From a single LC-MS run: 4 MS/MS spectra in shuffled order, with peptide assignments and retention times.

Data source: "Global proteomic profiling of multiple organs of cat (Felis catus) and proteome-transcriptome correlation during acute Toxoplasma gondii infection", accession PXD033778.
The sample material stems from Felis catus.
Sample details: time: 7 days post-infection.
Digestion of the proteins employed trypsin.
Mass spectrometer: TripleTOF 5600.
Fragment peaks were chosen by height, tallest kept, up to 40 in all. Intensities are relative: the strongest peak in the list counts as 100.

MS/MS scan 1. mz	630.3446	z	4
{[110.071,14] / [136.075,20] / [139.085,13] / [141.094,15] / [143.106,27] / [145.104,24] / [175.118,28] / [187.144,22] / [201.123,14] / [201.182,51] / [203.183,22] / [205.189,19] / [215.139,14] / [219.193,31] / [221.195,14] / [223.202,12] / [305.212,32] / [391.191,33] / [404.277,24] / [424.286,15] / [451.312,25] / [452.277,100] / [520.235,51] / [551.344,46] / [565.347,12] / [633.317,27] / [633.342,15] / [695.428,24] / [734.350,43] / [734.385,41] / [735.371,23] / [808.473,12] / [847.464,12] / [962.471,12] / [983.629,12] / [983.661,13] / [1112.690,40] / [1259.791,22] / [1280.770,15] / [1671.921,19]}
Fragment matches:
y1 +R: 175.12
y3 +SE: 391.19
y4 +E: 520.24
y5 +L: 633.32
y6 +T: 734.35
y7 +I: 847.46
y8 +D: 962.47
b1 +(itraq8)-F: 452.28
b2 +V: 551.34
b3 +K(itraq8): 983.66
b4 +E: 1112.69
b6 +PA: 1280.77
b9 +FED: 1671.92
a1: 424.29
int(IT-28): 187.14
int(IT): 215.14
cleaved tag: 305.21
Best hit: (itraq8)-FVK(itraq8)EPAFEDITLESER
ID confidence: 99%
Eluted at 32.1 min

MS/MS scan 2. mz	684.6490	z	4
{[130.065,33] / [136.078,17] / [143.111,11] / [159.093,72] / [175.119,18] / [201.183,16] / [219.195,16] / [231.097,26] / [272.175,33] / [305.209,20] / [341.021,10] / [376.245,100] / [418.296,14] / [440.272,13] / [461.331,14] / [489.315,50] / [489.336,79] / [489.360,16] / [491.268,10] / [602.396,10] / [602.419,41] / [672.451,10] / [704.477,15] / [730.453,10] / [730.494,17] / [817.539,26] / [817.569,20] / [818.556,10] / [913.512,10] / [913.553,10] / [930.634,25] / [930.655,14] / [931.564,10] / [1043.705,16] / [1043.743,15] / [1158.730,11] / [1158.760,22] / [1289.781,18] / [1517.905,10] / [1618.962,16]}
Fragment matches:
y1 +R: 175.12
y2 +P: 272.18
y3 +K(itraq8): 704.48
y4 +L: 817.57
y5 +I: 930.63
y6 +L: 1043.71
y7 +D: 1158.76
y8 +M: 1289.78
y10 +EV: 1517.91
y11 +T: 1618.96
b1 +(itraq8)-A: 376.25
b2 +I: 489.34
b3 +L: 602.42
b6 +QNS: 931.56
b6-18: 913.55
a2: 461.33
int(TE): 231.10
W immonium: 159.09
Best hit: (itraq8)-AILQNSWTEVMDLILK(itraq8)PR
ID confidence: 99%
Eluted at 47.2 min

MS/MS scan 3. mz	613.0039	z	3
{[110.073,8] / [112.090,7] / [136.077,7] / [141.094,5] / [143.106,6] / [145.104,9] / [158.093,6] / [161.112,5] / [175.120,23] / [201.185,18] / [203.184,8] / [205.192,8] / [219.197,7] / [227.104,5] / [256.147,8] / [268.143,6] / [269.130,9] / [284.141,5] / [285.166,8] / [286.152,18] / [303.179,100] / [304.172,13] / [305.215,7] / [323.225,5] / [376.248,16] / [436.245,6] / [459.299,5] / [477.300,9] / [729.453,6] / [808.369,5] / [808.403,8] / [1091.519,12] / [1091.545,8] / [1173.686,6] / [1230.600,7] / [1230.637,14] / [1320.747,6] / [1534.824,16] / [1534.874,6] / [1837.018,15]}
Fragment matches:
y1 +R: 175.12
y2 +Q: 303.18
y7: 808.40
y9 +PW: 1091.52
b1 +(itraq8)-A: 376.25
b2 +T: 477.30
b8: 1173.69
b9 +F: 1320.75
b11 +VD: 1534.82
y1-17: 158.09
y2-18: 285.17
y2-17: 286.15
y10-17: 1230.60
b4-17: 729.45
precursor: 1837.02
int(PW-28): 256.15
int(PW): 284.14
cleaved tag: 305.22
Best hit: (itraq8)-ATIRPWGSFVDQR
ID confidence: 99%
Eluted at 28.7 min

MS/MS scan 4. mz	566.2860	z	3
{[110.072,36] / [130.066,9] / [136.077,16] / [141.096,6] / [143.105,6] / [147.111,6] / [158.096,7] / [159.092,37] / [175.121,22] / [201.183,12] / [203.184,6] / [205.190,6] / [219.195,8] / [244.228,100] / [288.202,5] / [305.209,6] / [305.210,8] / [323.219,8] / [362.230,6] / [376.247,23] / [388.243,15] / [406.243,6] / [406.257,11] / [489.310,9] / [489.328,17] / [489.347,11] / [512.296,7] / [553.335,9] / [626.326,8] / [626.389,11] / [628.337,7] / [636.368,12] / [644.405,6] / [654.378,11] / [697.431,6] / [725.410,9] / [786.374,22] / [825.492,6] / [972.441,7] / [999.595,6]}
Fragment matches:
y1 +R: 175.12
y2 +L: 288.20
y4 +SH: 512.30
y5 +N: 626.33
y6 +C(cam): 786.37
y7 +W: 972.44
b1 +(itraq8)-T: 406.26
b2 +F: 553.34
b3 +T: 654.38
b4 +A: 725.41
b3-18: 636.37
a3: 626.39
H immonium: 110.07
W immonium: 159.09
cleaved tag: 305.21
Best hit: (itraq8)-TFTAWC(cam)NSHLR
ID confidence: 99%
Eluted at 26.1 min